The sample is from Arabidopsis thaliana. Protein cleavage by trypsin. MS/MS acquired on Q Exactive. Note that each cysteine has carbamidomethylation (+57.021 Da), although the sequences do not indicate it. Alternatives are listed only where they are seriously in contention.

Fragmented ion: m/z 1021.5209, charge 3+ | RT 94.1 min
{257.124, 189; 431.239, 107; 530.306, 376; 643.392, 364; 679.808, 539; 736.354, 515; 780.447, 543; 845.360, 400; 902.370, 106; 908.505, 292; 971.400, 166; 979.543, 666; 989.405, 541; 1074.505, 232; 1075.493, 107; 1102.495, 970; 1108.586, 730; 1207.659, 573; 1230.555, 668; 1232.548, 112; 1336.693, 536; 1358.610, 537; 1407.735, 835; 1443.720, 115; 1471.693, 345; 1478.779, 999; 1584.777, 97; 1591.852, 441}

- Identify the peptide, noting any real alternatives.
  * [Acetyl]-MESNRGQGSIQQLLAAEVEAQHIVNAAR - very high

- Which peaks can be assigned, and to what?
  - int QQ, 257.124
- y4+, 431.239
- y5+, 530.306
- y6+, 643.392
- b12++, 679.808
- b13++, 736.354
- y7+, 780.447
- b7+, 845.360
- b8+, 902.370
- y8+, 908.505
- b9-H2O+, 971.400
- y9+, 979.543
- b9+, 989.405
- a10+, 1074.505
- b10+, 1102.495
- y10+, 1108.586
- y11+, 1207.659
- b11+, 1230.555
- y12+, 1336.693
- b12+, 1358.610
- y13+, 1407.735
- b13+, 1471.693
- y14+, 1478.779
- b14+, 1584.777
- y15+, 1591.852

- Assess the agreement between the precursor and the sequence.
  By calculation the m/z is 1021.5194, which means an error of +1.5 ppm.

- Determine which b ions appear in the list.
  b7, b8, b9, b10, b11, b12, b13 and b14.

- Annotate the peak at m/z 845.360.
  The signal at m/z 845.360 is annotated b7+: the first 7 residues (MESNRGQ), charge 1+.